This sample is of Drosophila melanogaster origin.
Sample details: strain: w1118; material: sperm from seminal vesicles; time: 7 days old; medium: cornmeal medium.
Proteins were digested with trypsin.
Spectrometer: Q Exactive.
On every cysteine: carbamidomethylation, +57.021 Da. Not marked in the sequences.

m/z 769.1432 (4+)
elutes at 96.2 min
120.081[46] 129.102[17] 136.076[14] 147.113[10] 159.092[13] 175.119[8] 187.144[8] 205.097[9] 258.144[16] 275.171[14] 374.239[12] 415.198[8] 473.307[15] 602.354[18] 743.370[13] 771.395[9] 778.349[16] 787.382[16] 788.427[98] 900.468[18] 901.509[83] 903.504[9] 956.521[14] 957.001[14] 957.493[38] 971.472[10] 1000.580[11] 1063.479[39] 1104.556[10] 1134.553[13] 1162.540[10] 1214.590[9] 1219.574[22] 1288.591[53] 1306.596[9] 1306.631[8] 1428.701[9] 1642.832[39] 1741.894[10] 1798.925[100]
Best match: YGDKWQIGDVIGVTIDVDKEVIEYYR (90%)
Elemental formula: C141H213N33O44 | Precursor error: -0.2 ppm | Share of listed intensity explained: 38% | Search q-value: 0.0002 | Source protein: RING-type E3 ubiquitin transferase (Kpc1, Q9VFC4) | Precursor neutral mass: 3072.544 Da | Order not fixed by the main ion series: Y1-Q6, I7-D9, D16-V17, D18-K19, E20-V21, I22-Y25
Ions assigned:
y1	175.119
y5	743.370
y7	971.472
y9	1214.590
y11	1428.701
y12 2+	771.395
y13	1642.832
y14	1741.894
y15	1798.925
y16 2+	956.521
b6	778.349
b9	1063.479
b10	1162.540
a10	1134.553
internal GVT	258.144
imm. Y	136.076
imm. W	159.092
Apparently also in the isolation window: FQLHGGFIGFDSVIWEVVQK (3+), giving y1 147.113, y2 275.171, y3 374.239, y4 473.307, b7 787.382, y6 788.427, b8 900.468, y7 901.509, b9 957.493, y8 1000.580, b10 1104.556